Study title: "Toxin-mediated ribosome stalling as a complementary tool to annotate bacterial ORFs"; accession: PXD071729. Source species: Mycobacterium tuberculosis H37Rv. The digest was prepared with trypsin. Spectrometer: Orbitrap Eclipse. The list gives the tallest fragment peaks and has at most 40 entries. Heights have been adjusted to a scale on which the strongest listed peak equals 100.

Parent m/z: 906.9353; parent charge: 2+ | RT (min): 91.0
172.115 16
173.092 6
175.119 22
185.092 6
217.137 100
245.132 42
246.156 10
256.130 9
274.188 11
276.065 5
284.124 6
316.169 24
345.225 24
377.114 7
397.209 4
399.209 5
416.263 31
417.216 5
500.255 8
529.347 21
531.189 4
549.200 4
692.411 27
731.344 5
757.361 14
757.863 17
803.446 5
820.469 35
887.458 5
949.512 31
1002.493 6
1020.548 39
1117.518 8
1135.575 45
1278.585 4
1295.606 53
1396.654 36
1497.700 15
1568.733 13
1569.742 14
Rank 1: MIATTC(cam)DAEQYLAAVR
Estimated probability: 99%
Mods: carbamidomethylation on C6 | Elemental formula: C76H125N21O26S2 | Calculated monoisotopic mass: 1811.8546 Da | Protein match: Conserved protein (Rv0455c, O53740) | Residues: 42-57 | Taxon: Mycobacterium tuberculosis | Precursor neutral mass: 1811.856 Da | Order not shown by the fragments: M1-I2
Peak labels: int. AT 173.092; y1 175.119; a2 217.137; b2 245.132; y2 274.188; int. C(cam)D 276.065; b3 316.169; y3 345.225; int. TC(cam)D 377.114; b4-18 399.209; y4 416.263; b4 417.216; b5-18 500.255; y5 529.347; y6 692.411; y7-17 803.446; y7 820.469; y8 949.512; y9 1020.548; y10 1135.575; y11-17 1278.585; y11 1295.606; y12 1396.654; y13 1497.700; y14 1568.733; y14 isotope 1569.742